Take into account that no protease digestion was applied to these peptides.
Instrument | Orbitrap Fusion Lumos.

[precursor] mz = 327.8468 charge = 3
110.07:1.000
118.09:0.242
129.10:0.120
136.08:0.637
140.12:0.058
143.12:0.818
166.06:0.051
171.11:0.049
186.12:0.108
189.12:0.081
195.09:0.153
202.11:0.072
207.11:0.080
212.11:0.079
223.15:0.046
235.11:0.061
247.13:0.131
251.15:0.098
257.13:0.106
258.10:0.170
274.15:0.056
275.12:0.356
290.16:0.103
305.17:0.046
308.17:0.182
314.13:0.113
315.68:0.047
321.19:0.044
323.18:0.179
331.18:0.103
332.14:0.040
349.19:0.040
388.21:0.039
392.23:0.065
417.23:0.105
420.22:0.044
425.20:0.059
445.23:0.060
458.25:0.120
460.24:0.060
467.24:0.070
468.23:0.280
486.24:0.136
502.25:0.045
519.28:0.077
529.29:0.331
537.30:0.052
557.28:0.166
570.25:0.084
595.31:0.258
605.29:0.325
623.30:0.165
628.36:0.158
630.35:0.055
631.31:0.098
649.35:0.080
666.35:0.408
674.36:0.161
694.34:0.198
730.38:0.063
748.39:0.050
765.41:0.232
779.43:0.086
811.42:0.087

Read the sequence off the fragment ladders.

The precursor at m/z 327.8468 with charge 3+ has a neutral mass of 980.519 Da.

The y-ion series, read from the C-terminus, with a start of 19.018 (water plus a proton):
y1 118.09: +99.07 = V
y2 189.12: +71.03 = A
y? 537.30: +348.18 = a gap, left open
y? 674.36: +137.06 = H
y? 811.42: +137.06 = H
From the last y ion up to MH+: 170.11 = perhaps A + V, or G + L/I (order unknown)

For the b series, read from the N-terminus and start from a proton (1.007):
b2 171.11: +170.10 = perhaps A + V, or G + L/I (order unknown)
b3 308.17: +137.06 = H
b4 445.23: +137.06 = H
b5 502.25: +57.02 = G
b6 630.35: +128.10 = K
Subtracting water and the last b ion from MH+: 333.17 = perhaps F + W (order unknown)

The complement of y 189.12 lies 163.06 from b 630.35: Y

Together the steps give <170.10>HHGKYAV, with each open stretch written as its mass.

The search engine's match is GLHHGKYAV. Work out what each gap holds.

- GL: calculated 170.106, observed 170.10
Calculated mass 980.519 Da; observed 980.519 Da.

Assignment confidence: 0.99
Fragment ions: 110.07 is imm. H; 118.09 is y1; 136.08 is imm. Y; 143.12 is a2; 171.11 is b2; 189.12 is y2; 290.16 is b3-H2O; 308.17 is b3; 315.68 is b6++; 323.18 is internal HGK; 332.14 is internal HHG; 388.21 is b7-H2O++; 417.23 is a4; 420.22 is internal GKYA; 445.23 is b4; 460.24 is internal HHGK; 486.24 is internal HGKY; 502.25 is b5; 537.30 is y5; 630.35 is b6; 674.36 is y6; 811.42 is y7